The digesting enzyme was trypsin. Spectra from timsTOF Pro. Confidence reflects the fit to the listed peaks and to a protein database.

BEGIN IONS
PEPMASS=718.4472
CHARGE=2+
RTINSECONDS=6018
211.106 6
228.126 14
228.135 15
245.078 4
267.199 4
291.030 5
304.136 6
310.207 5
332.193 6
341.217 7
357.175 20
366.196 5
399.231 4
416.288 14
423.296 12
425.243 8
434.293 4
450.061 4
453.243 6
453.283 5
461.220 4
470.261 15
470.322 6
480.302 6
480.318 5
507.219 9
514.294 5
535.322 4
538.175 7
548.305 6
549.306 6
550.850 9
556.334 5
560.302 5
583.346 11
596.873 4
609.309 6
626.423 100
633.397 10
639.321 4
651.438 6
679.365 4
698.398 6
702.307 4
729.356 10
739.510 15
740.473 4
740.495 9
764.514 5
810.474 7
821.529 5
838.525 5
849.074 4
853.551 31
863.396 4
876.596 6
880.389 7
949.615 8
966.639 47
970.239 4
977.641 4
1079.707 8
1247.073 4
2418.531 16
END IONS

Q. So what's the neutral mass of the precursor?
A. Subtract 1.00728 from the m/z and multiply the result by 2: 1434.880 Da.

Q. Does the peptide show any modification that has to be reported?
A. Nope.

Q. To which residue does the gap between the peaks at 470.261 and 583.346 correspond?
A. With a residue mass of 113.084, leucine or isoleucine (L/I) matches the gap of 113.085.

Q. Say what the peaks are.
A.
mz,ion
416.288,y4
626.423,y6 +PI
739.510,y7 +I
853.551,y8 +N
966.639,y9 +L
228.135,b2 +NI
357.175,b3 +E
470.261,b4 +I
583.346,b5 +L
810.474,b7 +NI
949.615,y9-NH3
211.106,b2-NH3
341.217,int ILN
423.296,int IPIV
480.318,int PIVLG

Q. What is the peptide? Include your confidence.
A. NIEILNIPIVLGK
Certainty: 0.99

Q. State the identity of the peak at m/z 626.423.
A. The signal at m/z 626.423 corresponds to y6, namely the last 6 residues (PIVLGK), charge 1+.

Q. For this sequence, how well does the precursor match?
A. Referenced to the computed m/z of 718.4478, the error is -0.8 ppm.